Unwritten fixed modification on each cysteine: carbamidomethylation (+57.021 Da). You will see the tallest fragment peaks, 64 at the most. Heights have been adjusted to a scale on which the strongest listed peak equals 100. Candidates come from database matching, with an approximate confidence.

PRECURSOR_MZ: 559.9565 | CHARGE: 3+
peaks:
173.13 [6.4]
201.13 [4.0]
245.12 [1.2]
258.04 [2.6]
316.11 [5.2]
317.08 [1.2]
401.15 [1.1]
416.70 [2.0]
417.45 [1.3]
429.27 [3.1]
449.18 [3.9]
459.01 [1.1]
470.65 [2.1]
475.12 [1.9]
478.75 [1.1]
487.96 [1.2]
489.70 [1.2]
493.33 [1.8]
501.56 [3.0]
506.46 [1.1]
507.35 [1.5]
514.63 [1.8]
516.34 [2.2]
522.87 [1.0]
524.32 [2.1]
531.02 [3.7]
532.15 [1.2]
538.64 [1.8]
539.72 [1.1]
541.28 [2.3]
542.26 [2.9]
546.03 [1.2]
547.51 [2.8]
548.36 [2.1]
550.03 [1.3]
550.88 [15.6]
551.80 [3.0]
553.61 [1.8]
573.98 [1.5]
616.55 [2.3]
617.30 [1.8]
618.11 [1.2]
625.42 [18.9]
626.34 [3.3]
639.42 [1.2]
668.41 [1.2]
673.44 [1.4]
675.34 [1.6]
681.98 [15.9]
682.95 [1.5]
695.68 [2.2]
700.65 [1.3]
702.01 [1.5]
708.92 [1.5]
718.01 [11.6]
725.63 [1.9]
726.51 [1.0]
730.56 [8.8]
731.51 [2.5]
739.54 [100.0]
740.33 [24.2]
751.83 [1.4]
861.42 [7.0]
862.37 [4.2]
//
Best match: SLDIDRPTYTNLNR
Estimated probability: 99%
PTMs: none | Monoisotopic mass: 1676.8482 Da | Explained intensity: 52%
Matched peaks: 516.34 = y4, 625.42 = y10²⁺, 681.98 = y11²⁺ +I, 739.54 = y12²⁺ +D, 201.13 = b2 +SL, 316.11 = b3 +D, 429.27 = b4 +I, 730.56 = y12-H2O²⁺, 173.13 = a2

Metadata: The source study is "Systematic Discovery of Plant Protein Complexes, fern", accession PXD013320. Source organism: Ceratopteris richardii. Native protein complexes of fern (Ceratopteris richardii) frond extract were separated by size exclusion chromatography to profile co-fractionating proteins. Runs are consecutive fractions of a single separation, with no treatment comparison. Sample details: run type: fraction series; material: frond extract; extract: native extract, size exclusion chromatography. Proteins were digested with trypsin. Recorded on Orbitrap Fusion. Low-resolution MS/MS; allow 0.5 m/z on fragment masses.